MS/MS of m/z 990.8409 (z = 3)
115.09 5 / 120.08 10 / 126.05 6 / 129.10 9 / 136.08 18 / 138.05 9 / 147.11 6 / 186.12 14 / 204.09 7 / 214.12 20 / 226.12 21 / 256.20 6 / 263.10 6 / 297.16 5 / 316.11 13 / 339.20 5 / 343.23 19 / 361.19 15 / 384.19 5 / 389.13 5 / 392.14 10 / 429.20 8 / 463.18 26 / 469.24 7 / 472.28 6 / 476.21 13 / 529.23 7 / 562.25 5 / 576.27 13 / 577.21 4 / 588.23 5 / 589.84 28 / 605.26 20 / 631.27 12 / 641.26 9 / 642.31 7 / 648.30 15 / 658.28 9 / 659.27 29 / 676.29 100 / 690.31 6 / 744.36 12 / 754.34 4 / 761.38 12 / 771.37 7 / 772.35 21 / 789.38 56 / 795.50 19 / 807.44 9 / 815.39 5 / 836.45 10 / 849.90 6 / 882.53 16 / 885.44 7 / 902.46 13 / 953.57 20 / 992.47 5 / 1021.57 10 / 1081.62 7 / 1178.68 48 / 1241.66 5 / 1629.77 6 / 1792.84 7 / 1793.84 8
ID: GKGPEPQITIGYSGEDYPQASPLLEPVK
Confidence: confident, 99%
Close rivals: none found
Precursor mass error: -0.5 ppm; Bonds covered: 14 of 27; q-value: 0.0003; Protein: Neural cell adhesion molecule L1 (L1CAM, A0A3Q1MLS9); Residues whose order the peaks leave open: G1-K2, G3-E5, P6-I8, T9-I10, G11-Y12, S13-D16, P22-L24, P26-V27
Fragment assignments: 1178.68 is y11, 589.84 is y11^2, 226.12 is b3-NH3, 953.57 is y9, 343.23 is y3, 795.50 is y7, 136.08 is imm(Y), 882.53 is y8, 186.12 is b2, 1021.57 is b10, 807.44 is b8, 129.10 is y1-H2O, 1793.84 is b17 iso1, 1792.84 is b17, 1081.62 is y10, 469.24 is b5, 147.11 is y1, 472.28 is y4, 1629.77 is b16, 297.16 is int. PQA, 384.19 is int. PQAS, 389.13 is int. SGED, 339.20 is int. PQI, 815.39 is b16^2, 1241.66 is b12

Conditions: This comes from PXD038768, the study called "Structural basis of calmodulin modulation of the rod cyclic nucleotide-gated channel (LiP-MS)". The origin of the sample is Bos taurus. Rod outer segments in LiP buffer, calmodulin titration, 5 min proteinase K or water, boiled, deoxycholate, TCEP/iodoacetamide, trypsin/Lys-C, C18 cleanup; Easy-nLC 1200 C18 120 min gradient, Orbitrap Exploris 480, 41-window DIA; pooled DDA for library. Recorded for this sample: material: rod outer segment membranes. The protease here was trypsin. Mass spectrometer Orbitrap Exploris 480, fragmentation HCD.